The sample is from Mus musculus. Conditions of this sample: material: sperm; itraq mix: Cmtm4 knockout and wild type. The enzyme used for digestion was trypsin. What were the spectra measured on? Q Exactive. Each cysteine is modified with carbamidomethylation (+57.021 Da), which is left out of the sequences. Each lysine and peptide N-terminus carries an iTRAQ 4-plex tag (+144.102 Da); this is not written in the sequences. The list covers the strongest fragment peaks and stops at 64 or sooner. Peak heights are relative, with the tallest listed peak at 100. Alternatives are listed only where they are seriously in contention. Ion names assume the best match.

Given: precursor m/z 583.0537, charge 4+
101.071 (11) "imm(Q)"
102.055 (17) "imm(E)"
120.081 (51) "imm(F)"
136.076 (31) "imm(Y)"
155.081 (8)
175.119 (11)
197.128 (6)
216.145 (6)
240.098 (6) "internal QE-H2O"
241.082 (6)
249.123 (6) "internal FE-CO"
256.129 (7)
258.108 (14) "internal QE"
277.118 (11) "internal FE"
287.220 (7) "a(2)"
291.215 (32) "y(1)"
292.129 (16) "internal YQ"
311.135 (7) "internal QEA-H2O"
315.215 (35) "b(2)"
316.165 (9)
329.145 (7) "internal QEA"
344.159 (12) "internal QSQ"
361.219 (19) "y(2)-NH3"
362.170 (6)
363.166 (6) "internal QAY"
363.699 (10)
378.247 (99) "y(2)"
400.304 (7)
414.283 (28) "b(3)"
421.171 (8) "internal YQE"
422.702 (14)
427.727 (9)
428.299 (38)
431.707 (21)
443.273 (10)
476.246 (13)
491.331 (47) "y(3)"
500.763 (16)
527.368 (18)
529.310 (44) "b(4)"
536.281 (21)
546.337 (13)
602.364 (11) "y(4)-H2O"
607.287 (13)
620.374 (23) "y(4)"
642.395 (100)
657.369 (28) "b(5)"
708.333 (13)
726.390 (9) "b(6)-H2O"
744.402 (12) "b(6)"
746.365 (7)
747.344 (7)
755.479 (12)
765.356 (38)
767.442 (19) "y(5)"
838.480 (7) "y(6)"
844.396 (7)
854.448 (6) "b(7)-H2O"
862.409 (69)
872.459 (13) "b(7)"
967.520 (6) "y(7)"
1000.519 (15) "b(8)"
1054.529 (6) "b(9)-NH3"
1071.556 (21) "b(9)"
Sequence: GIVDQSQQAYQEAFEISK
ID confidence: high
PTMs: only the fixed ones | Formula: C97[13C]6H161N25[15N]2O34 | Theoretical neutral mass: 2328.1841 Da | Intensity explained: 57% | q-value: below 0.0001 | Protein match: 14-3-3 protein zeta/delta (Ywhaz, P63101) | Observed mass: 2328.186 Da